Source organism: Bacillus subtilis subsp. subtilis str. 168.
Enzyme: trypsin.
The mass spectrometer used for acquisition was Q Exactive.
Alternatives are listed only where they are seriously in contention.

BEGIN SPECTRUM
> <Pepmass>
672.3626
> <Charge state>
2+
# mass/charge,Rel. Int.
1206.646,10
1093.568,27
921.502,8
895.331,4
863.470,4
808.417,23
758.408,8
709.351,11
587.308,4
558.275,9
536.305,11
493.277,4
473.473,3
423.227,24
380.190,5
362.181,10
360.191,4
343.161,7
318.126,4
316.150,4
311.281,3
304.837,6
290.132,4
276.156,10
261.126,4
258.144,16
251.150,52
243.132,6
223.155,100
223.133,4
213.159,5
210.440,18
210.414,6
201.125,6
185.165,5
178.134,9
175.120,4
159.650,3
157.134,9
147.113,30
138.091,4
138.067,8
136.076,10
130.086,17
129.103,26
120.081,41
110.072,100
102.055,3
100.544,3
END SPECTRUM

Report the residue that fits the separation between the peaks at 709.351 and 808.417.
The spacing of 99.066 matches valine (V), whose residue mass is 99.068.

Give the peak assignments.
y1 = 147.113, y2 = 276.156, y3 = 423.227, y4 = 536.305, y9 = 1093.568, y10 = 1206.646, b2 = 251.150, b3 = 380.190, b4 = 493.277, b6 = 709.351, b7 = 808.417, b8 = 921.502, y1-H2O = 129.103, y1-NH3 = 130.086, y2-H2O = 258.144, b3-H2O = 362.181, a2 = 223.155, VI-CO internal = 185.165, VI internal = 213.159, IE internal = 243.132, TDV internal = 316.150, Imm-E = 102.055, Imm-H = 110.072, Imm-F = 120.081

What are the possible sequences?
{"HIELTDVIFEK": "99%"}

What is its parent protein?
Uncharacterized protein YisX (yisX, O06733), residues 67 to 77.

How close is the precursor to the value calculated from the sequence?
With a calculated m/z of 672.3639, the error comes to -1.9 ppm.